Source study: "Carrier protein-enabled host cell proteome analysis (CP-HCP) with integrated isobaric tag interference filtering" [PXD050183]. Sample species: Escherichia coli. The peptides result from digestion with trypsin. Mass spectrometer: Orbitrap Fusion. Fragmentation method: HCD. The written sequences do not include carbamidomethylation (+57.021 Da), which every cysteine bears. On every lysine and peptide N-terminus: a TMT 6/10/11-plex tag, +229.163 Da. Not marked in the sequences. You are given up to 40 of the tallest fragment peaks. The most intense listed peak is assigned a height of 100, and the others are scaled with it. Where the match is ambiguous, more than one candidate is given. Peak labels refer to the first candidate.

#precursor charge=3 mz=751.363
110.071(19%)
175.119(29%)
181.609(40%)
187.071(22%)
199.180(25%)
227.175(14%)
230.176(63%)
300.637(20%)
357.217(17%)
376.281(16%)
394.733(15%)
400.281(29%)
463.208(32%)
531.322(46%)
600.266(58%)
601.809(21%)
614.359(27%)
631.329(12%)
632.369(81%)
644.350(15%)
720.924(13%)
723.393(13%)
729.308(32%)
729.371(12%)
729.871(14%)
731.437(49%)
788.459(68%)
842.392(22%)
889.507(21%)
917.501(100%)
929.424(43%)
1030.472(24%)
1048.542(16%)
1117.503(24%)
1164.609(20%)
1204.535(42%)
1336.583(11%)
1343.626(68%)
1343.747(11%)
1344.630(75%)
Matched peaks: y1 +R 175.119 | y3 +CQ 463.208 | y4 +H 600.266 | y4^2 300.637 | y5 +E 729.308 | y6 +L 842.392 | y7 +S 929.424 | y8 +T 1030.472 | y9 +S 1117.503 | y10 +S 1204.535 | b4 632.369 | b5 +V 731.437 | b6 +G 788.459 | b7 +E 917.501 | b8 +M 1048.542 | int. GE 187.071 | Imm-H 110.071
Peptide: GLMTVGEMSSTSLEHCQR - 99%
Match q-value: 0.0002
From protein: Trehalose-6-phosphate hydrolase (treC, P28904)
Position in protein: 245-262
Organism: Escherichia coli
Observed mass: 2251.067 Da
Order not shown by the fragments: G1-T4, C16-Q17